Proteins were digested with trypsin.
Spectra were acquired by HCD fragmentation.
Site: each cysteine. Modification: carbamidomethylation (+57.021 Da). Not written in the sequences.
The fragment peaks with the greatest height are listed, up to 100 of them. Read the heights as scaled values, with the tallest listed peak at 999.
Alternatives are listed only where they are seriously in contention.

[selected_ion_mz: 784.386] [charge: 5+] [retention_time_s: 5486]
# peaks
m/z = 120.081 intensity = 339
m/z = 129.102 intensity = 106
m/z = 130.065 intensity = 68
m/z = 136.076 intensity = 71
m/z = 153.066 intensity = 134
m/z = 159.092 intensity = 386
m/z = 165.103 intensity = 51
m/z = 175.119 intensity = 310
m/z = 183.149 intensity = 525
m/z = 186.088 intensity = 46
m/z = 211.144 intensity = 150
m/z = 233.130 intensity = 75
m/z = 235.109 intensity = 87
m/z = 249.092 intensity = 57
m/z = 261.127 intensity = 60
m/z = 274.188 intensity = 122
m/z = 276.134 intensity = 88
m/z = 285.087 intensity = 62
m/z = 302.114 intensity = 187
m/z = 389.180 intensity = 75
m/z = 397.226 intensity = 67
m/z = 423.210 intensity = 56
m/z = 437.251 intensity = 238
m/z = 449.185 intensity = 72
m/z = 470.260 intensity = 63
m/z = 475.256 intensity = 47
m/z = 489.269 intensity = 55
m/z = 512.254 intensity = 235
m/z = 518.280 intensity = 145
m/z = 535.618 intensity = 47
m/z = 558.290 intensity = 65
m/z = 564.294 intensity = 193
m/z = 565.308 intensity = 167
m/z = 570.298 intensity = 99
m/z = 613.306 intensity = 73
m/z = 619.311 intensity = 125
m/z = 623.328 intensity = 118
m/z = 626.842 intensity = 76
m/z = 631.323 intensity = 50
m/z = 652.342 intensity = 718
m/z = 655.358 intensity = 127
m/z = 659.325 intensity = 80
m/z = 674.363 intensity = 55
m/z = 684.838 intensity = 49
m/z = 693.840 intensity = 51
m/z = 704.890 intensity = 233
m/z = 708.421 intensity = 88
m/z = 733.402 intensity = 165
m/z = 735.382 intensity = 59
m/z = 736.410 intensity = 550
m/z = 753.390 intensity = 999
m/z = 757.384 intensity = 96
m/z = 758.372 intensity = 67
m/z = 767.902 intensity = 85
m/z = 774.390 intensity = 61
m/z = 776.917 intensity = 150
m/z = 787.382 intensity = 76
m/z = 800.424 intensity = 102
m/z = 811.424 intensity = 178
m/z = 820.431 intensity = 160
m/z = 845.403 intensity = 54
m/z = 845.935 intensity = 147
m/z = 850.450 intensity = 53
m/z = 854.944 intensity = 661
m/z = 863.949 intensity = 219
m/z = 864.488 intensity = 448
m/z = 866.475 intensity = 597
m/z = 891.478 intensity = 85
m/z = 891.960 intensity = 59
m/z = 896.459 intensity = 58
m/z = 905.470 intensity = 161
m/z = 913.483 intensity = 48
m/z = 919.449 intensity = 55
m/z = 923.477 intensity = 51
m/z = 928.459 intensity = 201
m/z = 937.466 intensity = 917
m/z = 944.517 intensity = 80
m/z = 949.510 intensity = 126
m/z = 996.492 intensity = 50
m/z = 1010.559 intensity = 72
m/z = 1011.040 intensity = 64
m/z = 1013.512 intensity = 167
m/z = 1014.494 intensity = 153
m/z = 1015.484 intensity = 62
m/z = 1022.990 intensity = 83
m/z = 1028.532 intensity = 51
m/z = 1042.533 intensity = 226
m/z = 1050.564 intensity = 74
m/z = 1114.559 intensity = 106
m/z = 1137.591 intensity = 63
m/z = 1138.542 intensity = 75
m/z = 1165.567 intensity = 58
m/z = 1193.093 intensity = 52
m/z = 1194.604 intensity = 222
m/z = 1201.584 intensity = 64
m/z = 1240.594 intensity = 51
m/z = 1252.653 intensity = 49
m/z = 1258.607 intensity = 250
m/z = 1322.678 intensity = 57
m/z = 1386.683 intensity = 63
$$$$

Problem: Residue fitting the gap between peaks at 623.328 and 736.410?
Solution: Gap: 113.082 | Match: leucine or isoleucine (L/I) | Residue mass: 113.084

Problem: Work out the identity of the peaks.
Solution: 175.119 [y1], 274.188 [y2], 437.251 [y3], 565.308 [y4], 652.342 [y5], 753.390 [y6], 866.475 [y7], 1013.512 [y8], 1114.559 [y9], 1201.584 [y10], 1258.607 [y11], 693.840 [y12(2+)], 1022.990 [y17(2+)], 423.210 [b3], 623.328 [b5], 736.410 [b6], 626.842 [b10(2+)], 655.358 [b11(2+)], 704.890 [b12(2+)], 470.260 [b12(3+)], 733.402 [b13(2+)], 489.269 [b13(3+)], 776.917 [b14(2+)], 518.280 [b14(3+)], 820.431 [b15(2+)], 863.949 [b16(2+)], 937.466 [b17(2+)], 1042.533 [b19(2+)], 757.384 [b20(3+)], 1193.093 [b21(2+)], 735.382 [y6-H2O], 949.510 [y8-CH4SO], 1050.564 [y9-CH4SO], 1137.591 [y10-CH4SO], 1240.594 [y11-H2O], 1322.678 [y12-CH4SO], 684.838 [y12-H2O(2+)], 758.372 [y13-H2O(2+)], 811.424 [b15-H2O(2+)], 854.944 [b16-H2O(2+)], 928.459 [b17-H2O(2+)], 708.421 [a6], 183.149 [int(PL-CO)], 186.088 [int(QG)], 211.144 [int(PL)], 249.092 [int(TM[+15.9949])], 261.127 [int(M[+15.9949]L)], 276.134 [int(FQ)], 302.114 [int(WD)], 389.180 [int(PYQ)], 397.226 [int(PLW)], 449.185 [int(WDF)], 512.254 [int(PLWD)], 787.382 [int(PLWDFQ)], 120.081 [immonium F], 136.076 [immonium Y], 159.092 [immonium W]

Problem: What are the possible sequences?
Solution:
1) REHSLIKPYQGVGSSSM[+15.9949]PLWDFQGSTM[+15.9949]LTSQYVR (very high)

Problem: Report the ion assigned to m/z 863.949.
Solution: It is b16(2+) at m/z 863.949: the first 16 residues (REHSLIKPYQGVGSSS), charge 2+.

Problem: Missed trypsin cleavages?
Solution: The number of missed sites is 1: after R1.

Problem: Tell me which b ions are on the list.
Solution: b3, b5, b6, b10, b11, b12, b13, b14, b15, b16, b17, b19, b20 and b21.